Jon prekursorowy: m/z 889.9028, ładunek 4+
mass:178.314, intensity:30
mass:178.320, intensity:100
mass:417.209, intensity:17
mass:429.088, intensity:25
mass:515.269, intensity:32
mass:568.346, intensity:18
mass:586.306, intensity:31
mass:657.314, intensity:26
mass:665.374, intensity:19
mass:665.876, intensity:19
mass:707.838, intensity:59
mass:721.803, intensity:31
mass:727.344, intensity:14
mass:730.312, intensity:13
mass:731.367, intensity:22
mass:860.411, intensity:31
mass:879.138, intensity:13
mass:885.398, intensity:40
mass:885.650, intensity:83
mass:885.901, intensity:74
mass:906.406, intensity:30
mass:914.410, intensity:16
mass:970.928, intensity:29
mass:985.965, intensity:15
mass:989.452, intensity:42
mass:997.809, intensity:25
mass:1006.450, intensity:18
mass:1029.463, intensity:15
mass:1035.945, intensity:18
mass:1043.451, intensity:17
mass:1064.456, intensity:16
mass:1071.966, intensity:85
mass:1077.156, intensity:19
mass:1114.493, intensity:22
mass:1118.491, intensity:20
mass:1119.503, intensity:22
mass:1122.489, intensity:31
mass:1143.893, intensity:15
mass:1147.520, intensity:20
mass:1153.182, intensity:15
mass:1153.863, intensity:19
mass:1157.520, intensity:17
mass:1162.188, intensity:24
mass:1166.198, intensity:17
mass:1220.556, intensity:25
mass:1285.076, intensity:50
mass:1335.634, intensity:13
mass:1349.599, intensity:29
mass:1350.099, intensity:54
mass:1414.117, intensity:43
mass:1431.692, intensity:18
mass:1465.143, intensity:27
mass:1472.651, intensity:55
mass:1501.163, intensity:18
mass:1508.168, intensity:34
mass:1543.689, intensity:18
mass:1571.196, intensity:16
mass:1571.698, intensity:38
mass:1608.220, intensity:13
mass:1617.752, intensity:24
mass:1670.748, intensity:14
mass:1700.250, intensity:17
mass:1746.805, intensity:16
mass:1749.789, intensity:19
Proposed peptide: AEQAAAATEEEVLTGEEQLQEDGQDNAEGDRPR
P(correct): 99%
PTMs: none
Elemental formula: C142H226N44O63
Calculated mass: 3555.5833 Da
Precursor error: -0.3 ppm
Intensity explained: 59%
Backbone bonds with an ion: 18 of 32
Peak assignments:
m/z 417.209: c4
m/z 721.803: z13++
m/z 731.367: c8
m/z 860.411: c9
m/z 885.398: p-H2O++++
m/z 885.650: p-NH3++++
m/z 885.901: p-NH3++++ isotope
m/z 906.406: z16++
m/z 914.410: y16++
m/z 970.928: z17++
m/z 989.452: c10
m/z 1029.463: y9
m/z 1043.451: y18++
m/z 1071.966: y19++
m/z 1118.491: c11
m/z 1119.503: y31+++
m/z 1122.489: y20++
m/z 1157.520: y10
m/z 1220.556: z22++
m/z 1285.076: z23++
m/z 1349.599: z24++
m/z 1350.099: z24++ isotope
m/z 1414.117: z25++
m/z 1431.692: c14
m/z 1472.651: y26++
m/z 1508.168: y27++
m/z 1543.689: y28++
m/z 1571.196: z29++
m/z 1571.698: z29++ isotope
m/z 1617.752: c16
m/z 1670.748: z31++
m/z 1700.250: c32++
m/z 1746.805: c17

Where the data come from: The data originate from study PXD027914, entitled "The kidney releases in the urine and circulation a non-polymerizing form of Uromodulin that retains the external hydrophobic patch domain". Recorded for this sample: organism: Homo sapiens; method: Orbitrap Fusion Lumos, trypsin digest, EThcD. Proteins were proteolysed with trypsin. Frag. method: EThcD.